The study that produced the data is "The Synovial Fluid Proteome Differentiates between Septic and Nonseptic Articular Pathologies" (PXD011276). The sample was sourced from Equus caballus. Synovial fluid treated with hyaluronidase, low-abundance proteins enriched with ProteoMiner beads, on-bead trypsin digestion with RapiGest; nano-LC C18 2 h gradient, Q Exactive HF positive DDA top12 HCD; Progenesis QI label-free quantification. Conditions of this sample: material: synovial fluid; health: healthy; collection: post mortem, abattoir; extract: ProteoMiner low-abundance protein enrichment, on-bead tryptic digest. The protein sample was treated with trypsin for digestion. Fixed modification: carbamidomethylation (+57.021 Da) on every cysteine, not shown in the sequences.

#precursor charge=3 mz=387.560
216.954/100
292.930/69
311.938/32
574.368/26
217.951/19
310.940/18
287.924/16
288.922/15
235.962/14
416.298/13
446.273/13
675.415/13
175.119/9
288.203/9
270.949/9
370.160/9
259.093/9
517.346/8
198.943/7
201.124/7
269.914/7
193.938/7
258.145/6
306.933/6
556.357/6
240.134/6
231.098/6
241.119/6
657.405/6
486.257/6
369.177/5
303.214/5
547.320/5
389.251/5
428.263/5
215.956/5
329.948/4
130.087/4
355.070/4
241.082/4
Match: KEEVTGTLRK
Match confidence: 0.99
Competing matches: nothing close
Cleavages seen: 6 of 9; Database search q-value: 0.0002
Assignments: 303.214 y2 | 416.298 y3 | 517.346 y4 | 574.368 y5 | 675.415 y6 | 258.145 b2 | 486.257 b4 | 130.087 y1-17 | 556.357 y5-18 | 657.405 y6-18 | 240.134 b2-18 | 241.119 b2-17 | 369.177 b3-18 | 370.160 b3-17 | 428.263 internal-GTLR